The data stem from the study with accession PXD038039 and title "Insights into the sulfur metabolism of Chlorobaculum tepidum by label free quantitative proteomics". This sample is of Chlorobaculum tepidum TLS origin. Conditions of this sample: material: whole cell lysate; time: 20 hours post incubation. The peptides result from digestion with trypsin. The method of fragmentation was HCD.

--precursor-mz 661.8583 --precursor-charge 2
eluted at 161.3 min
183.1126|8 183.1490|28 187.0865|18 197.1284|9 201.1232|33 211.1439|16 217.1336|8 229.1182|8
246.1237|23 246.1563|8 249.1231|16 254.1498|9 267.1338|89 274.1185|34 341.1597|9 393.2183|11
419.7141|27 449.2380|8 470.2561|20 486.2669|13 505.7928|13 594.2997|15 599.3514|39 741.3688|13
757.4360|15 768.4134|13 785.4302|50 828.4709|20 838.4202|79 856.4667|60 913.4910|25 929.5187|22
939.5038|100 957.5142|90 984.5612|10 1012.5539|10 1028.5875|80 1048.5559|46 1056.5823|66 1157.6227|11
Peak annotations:
* 183.1126 = int(TV-18)
* 201.1232 = int(TV)
* 249.1231 = y2-18
* 267.1338 = y2
* 393.2183 = b6(2+)
* 449.2380 = y4-18
* 470.2561 = b8-18(2+)
* 486.2669 = b4
* 599.3514 = b5
* 757.4360 = a6
* 785.4302 = b6
* 828.4709 = a7
* 856.4667 = b7
* 929.5187 = a8
* 939.5038 = b8-18
* 957.5142 = b8
* 1028.5875 = a9
* 1056.5823 = b9
* 1157.6227 = b10
Peptide call: LRSELWATVTF, probability 99%
Mods: none | Formula: C62H95N15O17 | Share of listed intensity explained: 64% | Observed mass: 1321.702 Da | Residues whose order the peaks leave open: L1-E4